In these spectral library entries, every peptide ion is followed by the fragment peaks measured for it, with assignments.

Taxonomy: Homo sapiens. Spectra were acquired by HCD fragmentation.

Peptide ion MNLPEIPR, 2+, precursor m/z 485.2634
117.0374 1
120.0811 3
158.0926 1 y1-NH3
175.1192 7 y1
196.1444 2
198.0873 2
199.1079 2 internal PE-CO
200.1397 4 internal NL-CO
201.0696 11
212.1400 3
218.0958 3 a2
227.1028 7 internal PE
228.1347 1 internal NL
229.0644 14 b2-NH3
244.1659 2
246.0910 63 b2
248.0863 1
255.1453 10 y2-NH3
272.1721 12 y2
306.1795 10 y5 2+
314.1532 5
340.1870 4 internal LPE
342.1485 2 b3-NH3
349.2355 1
359.1752 7 b3
368.2305 1 y3-NH3
385.2561 23 y3
417.2476 1
496.2903 2 y4-H2O
514.2992 11 y4
544.2851 1
575.3336 1
594.3240 2 y5-NH3
611.3521 100 y5
621.3366 2
724.4357 15 y6
728.4099 1
821.4551 2 y7-NH3
838.4783 7 y7
Reliability: high

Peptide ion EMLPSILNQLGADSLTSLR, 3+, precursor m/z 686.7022
101.0716 10 Q immonium
102.0555 5 a1
104.0533 6 M immonium
110.0717 9
120.0811 17
129.1026 11
136.0758 10
147.1129 6
159.0919 3
167.0817 9 internal PS-H2O
173.1287 20 internal SI-CO
175.1194 11 y1
185.0923 19 internal PS
199.1805 10
201.1234 8 internal SI
217.1338 6
226.0825 5
228.1339 8 internal LN
233.0957 26 a2
243.0795 5 b2-H2O
243.1089 11 internal NQ
243.1343 5
245.1282 3
261.0907 36 b2
280.1660 13 internal LPS-H2O
298.1759 14 internal LPS
328.1672 5
355.0699 5
356.1637 7 b3-H2O
356.1924 6 internal LNQ
357.0677 5
359.0279 7
361.0264 8
374.1744 9 b3
375.2350 9 y3
383.2642 5
410.2395 6
411.2592 10 internal LPSI
430.0894 6
431.0873 6
476.2834 24 y4
525.3023 6 internal PSILN
540.2467 5 b5-H2O
542.3301 6
575.2097 5
589.3692 9 y5
636.3348 8
644.4335 5
653.3582 14 internal PSILNQ
671.3424 8 b6
676.3996 28 y6
766.4378 8
784.4214 5 b7
791.4255 25 y7
793.4197 5
842.9645 5 y16 2+
851.3982 5
862.4645 15 y8
901.4729 6 y9-H2O
908.9119 5
919.4843 100 y9
1032.5686 25 y10
1160.6216 6 y11
1274.6721 6 y12
Reliability: high